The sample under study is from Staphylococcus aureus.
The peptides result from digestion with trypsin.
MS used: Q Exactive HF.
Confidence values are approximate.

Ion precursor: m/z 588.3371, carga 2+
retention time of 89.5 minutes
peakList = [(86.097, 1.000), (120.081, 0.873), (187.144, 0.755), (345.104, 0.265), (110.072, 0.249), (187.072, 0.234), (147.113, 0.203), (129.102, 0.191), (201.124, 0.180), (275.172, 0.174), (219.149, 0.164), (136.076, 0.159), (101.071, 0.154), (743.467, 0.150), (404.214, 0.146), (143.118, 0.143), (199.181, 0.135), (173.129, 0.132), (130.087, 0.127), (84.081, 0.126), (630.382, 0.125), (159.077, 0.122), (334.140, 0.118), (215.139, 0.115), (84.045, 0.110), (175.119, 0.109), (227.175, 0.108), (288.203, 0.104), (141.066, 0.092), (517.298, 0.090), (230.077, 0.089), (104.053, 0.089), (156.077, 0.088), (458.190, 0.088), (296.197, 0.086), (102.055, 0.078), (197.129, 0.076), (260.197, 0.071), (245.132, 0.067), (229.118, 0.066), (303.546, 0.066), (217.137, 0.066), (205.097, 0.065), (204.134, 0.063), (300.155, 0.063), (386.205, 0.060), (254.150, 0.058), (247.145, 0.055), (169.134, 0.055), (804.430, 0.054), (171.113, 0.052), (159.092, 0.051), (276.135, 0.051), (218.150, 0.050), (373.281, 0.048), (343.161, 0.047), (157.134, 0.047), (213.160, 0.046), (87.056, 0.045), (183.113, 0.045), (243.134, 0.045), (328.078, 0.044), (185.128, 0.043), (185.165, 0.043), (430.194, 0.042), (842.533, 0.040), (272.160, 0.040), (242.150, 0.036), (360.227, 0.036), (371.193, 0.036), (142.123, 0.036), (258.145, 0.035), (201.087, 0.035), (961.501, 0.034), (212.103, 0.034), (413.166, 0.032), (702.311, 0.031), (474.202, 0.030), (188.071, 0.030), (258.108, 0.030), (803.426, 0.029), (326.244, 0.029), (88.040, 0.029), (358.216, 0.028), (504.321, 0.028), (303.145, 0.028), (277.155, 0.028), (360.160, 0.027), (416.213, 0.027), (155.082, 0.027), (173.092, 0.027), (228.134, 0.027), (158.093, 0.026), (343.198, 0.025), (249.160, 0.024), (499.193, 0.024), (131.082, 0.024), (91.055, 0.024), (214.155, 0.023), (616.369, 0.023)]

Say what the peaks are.
ion	m/z
y1+	147.113
y2+	218.150
y3+	275.172
y4+	404.214
y5+	517.298
y6+	630.382
y7+	743.467
y8+	842.533
b2+	187.072
b3+	334.140
y1-H2O+	129.102
y1-NH3+	130.087
y2-NH3+	201.124
y3-NH3+	258.145
y4-H2O+	386.205
a2+	159.077
int EGA	258.108
int IEG	300.155
int VIL	326.244
int FVI	360.227
int IEGA	371.193
immonium E-H2O	84.045
immonium K-NH3	84.081
immonium L/I	86.097
immonium E	102.055
immonium F	120.081

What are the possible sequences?
GEFVILIEGAK, 99%

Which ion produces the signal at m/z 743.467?
The signal at m/z 743.467 corresponds to y7+, namely the last 7 residues (ILIEGAK), charge 1+.